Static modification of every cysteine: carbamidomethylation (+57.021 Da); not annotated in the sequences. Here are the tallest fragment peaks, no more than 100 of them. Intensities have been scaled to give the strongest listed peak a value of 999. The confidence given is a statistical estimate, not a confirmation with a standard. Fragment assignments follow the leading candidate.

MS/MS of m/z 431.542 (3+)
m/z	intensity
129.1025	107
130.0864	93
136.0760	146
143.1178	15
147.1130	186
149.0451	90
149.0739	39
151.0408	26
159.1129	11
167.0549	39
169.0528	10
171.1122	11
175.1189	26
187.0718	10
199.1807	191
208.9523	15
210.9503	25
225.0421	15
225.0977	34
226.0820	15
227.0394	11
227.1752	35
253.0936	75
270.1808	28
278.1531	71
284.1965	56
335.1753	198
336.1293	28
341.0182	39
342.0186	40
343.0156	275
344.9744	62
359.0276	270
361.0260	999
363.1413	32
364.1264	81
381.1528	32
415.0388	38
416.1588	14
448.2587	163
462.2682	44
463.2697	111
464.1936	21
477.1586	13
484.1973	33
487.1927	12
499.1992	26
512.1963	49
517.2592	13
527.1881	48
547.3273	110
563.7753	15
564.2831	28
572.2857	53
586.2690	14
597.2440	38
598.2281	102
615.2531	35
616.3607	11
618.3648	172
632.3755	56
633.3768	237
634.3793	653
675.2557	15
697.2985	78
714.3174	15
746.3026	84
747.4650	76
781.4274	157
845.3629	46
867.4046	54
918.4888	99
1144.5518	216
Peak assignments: y1 = 147.1130; y2 = 278.1531; y3 = 335.1753; y4 = 448.2587; y5 = 547.3273; y6 = 618.3648; y7 = 781.4274; y8 = 918.4888; y9^2 = 517.2592; b4 = 512.1963; b5 = 675.2557; b7 = 845.3629; y1-18 = 129.1025; y1-17 = 130.0864; y10-17 = 1144.5518; y10-18^2 = 572.2857; a4 = 484.1973; int. VLG = 270.1808; int. AVL = 284.1965; int. QDH = 381.1528; int. DHY = 416.1588; int. DHYA = 487.1927; imm Y = 136.0760
Hits: {"MQDHYAVLGMK": "99%"}
Modifications: none; Chemical formula: C56H89N15O16S2; Monoisotopic mass: 1291.6053 Da; Explained intensity: 32%; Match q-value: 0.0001; Protein's organism: Trichoplusia ni; Neutral mass: 1291.604 Da; Order not shown by the fragments: M1-Q2

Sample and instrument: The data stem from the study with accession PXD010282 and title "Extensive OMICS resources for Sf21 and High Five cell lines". Species listed for the study: Spodoptera frugiperda and Trichoplusia ni. Digestion was done with trypsin. Charge deconvolution was applied to those fragments whose charge was readable.